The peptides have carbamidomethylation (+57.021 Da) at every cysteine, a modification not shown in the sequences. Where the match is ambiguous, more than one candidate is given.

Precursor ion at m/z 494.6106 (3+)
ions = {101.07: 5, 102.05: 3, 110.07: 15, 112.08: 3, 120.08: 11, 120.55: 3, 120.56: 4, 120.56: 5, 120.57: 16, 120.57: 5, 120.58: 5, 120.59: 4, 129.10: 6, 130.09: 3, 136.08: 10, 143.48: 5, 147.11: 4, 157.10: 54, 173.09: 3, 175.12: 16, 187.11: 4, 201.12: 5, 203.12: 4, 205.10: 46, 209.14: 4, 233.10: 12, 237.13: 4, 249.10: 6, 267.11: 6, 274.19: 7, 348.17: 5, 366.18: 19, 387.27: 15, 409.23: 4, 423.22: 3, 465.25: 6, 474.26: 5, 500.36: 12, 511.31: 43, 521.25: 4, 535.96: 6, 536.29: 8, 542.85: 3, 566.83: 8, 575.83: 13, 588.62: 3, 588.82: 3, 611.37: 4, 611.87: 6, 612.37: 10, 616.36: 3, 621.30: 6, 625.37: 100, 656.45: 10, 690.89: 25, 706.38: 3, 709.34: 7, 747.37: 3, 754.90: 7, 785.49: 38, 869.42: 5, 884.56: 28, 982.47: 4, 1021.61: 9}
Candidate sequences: {"TMVEHVEK(+27.99)ILVR": "90%"}
PTMs: formylation on K8 | Elemental formula: C65H112N18O19S | Mass error: +1.9 ppm | Intensity explained: 65% | Bonds covered: 11 of 11 | Organism: Caenorhabditis elegans | Neutral mass: 1480.810 Da
Peak assignments: 175.12 y1, 274.19 y2, 387.27 y3, 500.36 y4, 656.45 y5, 785.49 y6, 884.56 y7, 1021.61 y8, 511.31 y8²⁺, 575.83 y9²⁺, 625.37 y10²⁺, 690.89 y11²⁺, 233.10 b2, 982.47 b8, 566.83 y9-H2O²⁺, 616.36 y10-H2O²⁺, 205.10 a2, 209.14 internal HV-CO, 237.13 internal HV, 249.10 internal EH-H2O, 267.11 internal EH, 348.17 internal VEH-H2O, 366.18 internal VEH, 465.25 internal VEHV, 102.05 E immonium, 110.07 H immonium

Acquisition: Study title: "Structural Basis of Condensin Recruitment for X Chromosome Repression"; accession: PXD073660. Biological source: Caenorhabditis elegans. Recombinant proteins cross-linked with 0.5 mM BS3, cross-linked bands excised from SDS-PAGE, in-gel trypsin digest; Vanquish Neo with 50 cm µPAC Neo column, 60 min gradient; Orbitrap Ascend DDA, stepped HCD. Sample details: treatment: BS3 cross-linking; dose: 0.5 mM BS3; extract: in-gel trypsin digest of cross-linked bands. Cleavage enzyme: trypsin. MS used: Orbitrap Ascend.